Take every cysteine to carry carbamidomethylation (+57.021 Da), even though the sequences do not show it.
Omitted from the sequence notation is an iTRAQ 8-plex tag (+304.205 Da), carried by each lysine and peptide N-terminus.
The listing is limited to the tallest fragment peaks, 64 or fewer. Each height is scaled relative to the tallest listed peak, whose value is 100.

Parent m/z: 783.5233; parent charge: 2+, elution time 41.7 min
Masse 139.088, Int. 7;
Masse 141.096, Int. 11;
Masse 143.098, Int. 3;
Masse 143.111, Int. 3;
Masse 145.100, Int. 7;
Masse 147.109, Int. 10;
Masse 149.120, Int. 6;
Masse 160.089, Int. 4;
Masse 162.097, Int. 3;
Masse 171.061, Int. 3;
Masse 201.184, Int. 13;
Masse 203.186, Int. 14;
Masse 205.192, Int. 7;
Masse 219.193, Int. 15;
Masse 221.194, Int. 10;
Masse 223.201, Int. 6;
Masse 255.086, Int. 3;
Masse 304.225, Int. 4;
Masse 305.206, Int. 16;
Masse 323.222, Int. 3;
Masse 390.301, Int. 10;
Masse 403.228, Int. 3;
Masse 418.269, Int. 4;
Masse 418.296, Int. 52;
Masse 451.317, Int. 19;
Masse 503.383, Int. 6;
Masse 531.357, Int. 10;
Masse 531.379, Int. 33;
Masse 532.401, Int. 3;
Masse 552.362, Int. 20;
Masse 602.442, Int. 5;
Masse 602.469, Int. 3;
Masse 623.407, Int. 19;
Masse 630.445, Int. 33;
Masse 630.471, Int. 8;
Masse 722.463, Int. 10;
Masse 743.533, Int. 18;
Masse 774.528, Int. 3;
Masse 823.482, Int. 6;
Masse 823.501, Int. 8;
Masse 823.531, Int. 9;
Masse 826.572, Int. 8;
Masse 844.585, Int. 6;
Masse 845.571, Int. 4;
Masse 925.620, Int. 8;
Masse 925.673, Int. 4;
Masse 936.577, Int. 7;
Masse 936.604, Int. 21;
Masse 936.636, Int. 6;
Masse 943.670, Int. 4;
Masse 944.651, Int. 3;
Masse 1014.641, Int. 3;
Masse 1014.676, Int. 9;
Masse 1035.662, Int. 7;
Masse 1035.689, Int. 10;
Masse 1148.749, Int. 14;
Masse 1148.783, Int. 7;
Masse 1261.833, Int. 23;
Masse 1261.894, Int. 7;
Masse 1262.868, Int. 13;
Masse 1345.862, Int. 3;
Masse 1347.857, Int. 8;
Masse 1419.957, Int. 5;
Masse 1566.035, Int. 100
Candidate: LLVITVATK (confidence 0.65) / LLVLTVATK (confidence 0.35)
The I/L forms fit the peaks equally well.
Peak identities (top candidate): y1 at 451.317; y2 at 552.362; y3 at 623.407; y4 at 722.463; y5 at 823.531; y6 at 936.604; y7 at 1035.662; y8 at 1148.749; b1 at 418.296; b2 at 531.379; b3 at 630.445; b4 at 743.533; b5 at 844.585; b7 at 1014.676; b5-H2O at 826.572; a1 at 390.301; a2 at 503.383; parent-H2O++ at 774.528; parent at 1566.035

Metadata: The sample derives from Mus musculus. The sample: material: cultured fibroblast cells; time: 24 h treatment; medium: DMEM with 10% fetal bovine serum; mixed in run: normal NIH-3T3 and Ras-transformed NIH-3T3 cells treated with vehicle (DMSO), geldanamycin, PU-H71 or pochoxime A. Proteins were proteolysed with trypsin. Acquired on TripleTOF 5600.